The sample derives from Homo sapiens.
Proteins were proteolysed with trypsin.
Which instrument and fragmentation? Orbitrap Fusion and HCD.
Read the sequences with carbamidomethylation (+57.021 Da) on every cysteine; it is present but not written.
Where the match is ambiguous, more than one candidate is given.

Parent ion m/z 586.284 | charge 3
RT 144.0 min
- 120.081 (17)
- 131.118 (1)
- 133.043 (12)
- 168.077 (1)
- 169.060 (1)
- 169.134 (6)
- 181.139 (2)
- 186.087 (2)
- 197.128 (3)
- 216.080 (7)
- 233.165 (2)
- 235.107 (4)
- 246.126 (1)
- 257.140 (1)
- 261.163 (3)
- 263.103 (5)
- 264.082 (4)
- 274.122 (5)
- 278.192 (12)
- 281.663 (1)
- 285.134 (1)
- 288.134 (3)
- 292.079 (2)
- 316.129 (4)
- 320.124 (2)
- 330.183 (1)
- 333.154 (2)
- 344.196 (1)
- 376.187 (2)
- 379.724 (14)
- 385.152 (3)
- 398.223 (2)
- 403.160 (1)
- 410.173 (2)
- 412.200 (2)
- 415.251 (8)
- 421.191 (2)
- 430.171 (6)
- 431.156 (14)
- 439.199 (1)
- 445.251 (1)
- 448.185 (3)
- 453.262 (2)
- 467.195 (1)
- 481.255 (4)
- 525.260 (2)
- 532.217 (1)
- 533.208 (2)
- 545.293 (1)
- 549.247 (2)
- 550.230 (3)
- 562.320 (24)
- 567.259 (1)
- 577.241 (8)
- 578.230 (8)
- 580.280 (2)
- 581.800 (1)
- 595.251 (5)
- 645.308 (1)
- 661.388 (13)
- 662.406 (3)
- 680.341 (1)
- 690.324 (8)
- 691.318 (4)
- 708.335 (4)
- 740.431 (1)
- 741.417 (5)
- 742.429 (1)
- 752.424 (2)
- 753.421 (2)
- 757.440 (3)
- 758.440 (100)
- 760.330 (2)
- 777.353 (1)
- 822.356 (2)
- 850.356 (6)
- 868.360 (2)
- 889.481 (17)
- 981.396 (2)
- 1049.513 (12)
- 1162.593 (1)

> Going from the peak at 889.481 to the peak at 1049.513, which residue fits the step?
Spacing 160.032 -> cysteine (C) with carbamidomethylation, residue mass 160.031.

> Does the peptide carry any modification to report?
Yes (a heavy SILAC label on R14).

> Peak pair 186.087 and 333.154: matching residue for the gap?
Difference 147.067, in line with phenylalanine (F) (residue mass 147.068).

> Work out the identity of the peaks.
y1 = 181.139 | y2 = 278.192 | y3 = 415.251 | y4 = 562.320 | y4^2 = 281.663 | y5 = 661.388 | y6 = 758.440 | y6^2 = 379.724 | y7 = 889.481 | y8 = 1049.513 | y8^2 = 525.260 | y9 = 1162.593 | y9^2 = 581.800 | b2 = 186.087 | b3 = 333.154 | b4 = 448.185 | b5 = 595.251 | b6 = 708.335 | b7 = 868.360 | y2-17 = 261.163 | y3-17 = 398.223 | y4-17 = 545.293 | y6-17 = 741.417 | b2-18 = 168.077 | b2-17 = 169.060 | b3-17 = 316.129 | b4-18 = 430.171 | b4-17 = 431.156 | b5-18 = 577.241 | b5-17 = 578.230 | b6-18 = 690.324 | b7-18 = 850.356 | b8-18 = 981.396 | a5 = 567.259 | a6 = 680.341 | precursor-18^3 = 580.280 | internal PV-28 = 169.134 | internal PV = 197.128 | internal FD-28 = 235.107 | internal LC-28 = 246.126 | internal FH-28 = 257.140 | internal FD = 263.103 | internal CM-28 = 264.082 | internal LC = 274.122 | internal FH = 285.134 | internal CM = 292.079 | internal GFD = 320.124 | internal PVF = 344.196 | internal DFL = 376.187 | internal FDF = 410.173 | internal FLC = 421.191 | internal GFDF = 467.195 | internal PVFH = 481.255 | Imm-F = 120.081 | Imm-C(cam) = 133.043

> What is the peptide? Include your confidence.
QGFDFLCMPVFHPR[+6.0201]
Confidence in the match: 0.99

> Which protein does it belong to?
Protein arginine N-methyltransferase 5 (PRMT5, O14744), residues 36 to 49.

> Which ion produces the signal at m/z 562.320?
The peak at m/z 562.320 is y4: the last 4 residues (FHPR), charge 1+.

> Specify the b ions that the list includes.
b2, b3, b4, b5, b6 and b7.